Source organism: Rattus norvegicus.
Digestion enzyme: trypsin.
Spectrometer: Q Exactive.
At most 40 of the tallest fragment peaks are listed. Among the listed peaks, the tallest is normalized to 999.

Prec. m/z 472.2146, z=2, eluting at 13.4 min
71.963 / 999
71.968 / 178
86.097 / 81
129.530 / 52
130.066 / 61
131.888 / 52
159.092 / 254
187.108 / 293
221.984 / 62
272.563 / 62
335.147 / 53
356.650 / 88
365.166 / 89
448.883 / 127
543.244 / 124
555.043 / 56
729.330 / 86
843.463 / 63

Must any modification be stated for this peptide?
Yes, namely carbamidomethylation on C6.

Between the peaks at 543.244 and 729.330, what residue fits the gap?
Difference 186.086, in line with tryptophan (W) (residue mass 186.079).

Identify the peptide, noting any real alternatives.
DVWAHC(+57.02)R
Estimated confidence: high, 95%

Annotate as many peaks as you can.
159.092: immonium W
187.108: a2
335.147: y2
356.650: y5-NH3(2+)
365.166: y5(2+)
543.244: y4
729.330: y5